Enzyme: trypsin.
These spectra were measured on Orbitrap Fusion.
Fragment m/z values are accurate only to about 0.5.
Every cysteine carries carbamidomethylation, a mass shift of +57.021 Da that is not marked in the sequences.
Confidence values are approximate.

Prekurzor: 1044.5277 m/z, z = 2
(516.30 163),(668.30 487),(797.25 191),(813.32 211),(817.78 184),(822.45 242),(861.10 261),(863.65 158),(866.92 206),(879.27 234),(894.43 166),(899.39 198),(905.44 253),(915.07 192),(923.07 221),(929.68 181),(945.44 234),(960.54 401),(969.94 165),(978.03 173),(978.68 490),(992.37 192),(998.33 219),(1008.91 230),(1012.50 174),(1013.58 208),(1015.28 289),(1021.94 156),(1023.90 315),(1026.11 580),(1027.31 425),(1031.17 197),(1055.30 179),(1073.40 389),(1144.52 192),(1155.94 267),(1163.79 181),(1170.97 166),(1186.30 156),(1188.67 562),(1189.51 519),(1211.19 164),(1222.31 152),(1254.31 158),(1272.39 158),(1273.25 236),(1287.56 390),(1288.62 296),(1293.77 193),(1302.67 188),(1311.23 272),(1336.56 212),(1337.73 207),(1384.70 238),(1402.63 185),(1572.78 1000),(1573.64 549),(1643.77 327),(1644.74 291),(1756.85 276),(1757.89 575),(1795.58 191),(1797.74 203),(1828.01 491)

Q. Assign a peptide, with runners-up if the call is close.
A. KLSTPESTTQDVDGIALAQN, high

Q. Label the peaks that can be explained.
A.
mz,ion
1572.78,b15+
1188.67,b11+
1573.64,b15+ isotope
1189.51,b11+ isotope
1828.01,b18+
978.68,b19++
668.30,y7-H2O+
1287.56,b12+
1073.40,b10+
1643.77,b16+
1288.62,b12+ isotope
1644.74,b16+ isotope
1015.28,y10+
1756.85,b17+
822.45,b16++
1384.70,b13-H2O+
945.44,b9+
1402.63,b13+
516.30,y5+